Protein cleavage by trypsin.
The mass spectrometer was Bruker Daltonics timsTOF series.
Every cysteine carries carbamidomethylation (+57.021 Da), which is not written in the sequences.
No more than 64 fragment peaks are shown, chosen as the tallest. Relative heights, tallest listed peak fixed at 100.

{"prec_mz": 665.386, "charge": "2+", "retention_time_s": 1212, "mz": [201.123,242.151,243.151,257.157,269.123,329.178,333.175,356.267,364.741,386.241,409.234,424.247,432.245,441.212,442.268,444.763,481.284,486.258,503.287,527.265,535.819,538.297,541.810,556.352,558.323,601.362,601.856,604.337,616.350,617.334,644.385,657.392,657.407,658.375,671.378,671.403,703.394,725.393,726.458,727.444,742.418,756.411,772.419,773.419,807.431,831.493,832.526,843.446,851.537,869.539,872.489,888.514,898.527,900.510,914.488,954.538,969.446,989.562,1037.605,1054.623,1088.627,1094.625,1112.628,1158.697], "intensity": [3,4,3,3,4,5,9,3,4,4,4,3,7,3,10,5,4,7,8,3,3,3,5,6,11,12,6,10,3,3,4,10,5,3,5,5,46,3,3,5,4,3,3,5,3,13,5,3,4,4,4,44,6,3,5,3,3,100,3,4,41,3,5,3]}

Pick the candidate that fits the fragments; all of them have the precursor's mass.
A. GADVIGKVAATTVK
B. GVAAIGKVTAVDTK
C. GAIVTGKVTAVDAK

Best fit: C
Ion matches (b and y): 1 for A, 1 for B and 16 for C.

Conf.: firm, 99%
Ion assignments:
989.562 → y10
703.394 → y7
888.514 → y9
1088.627 → y11
831.493 → y8
601.362 → y12^2+
604.337 → y6
442.268 → b5
333.175 → y3
503.287 → y5
432.245 → y4
486.258 → y5-NH3
898.527 → b10
1112.628 → b12
444.763 → y9^2+
386.241 → int VTGK
242.151 → b3
481.284 → b6-H2O
726.458 → b8
1094.625 → b12-H2O
535.819 → y11-H2O^2+
201.123 → y2-NH3
424.247 → b5-H2O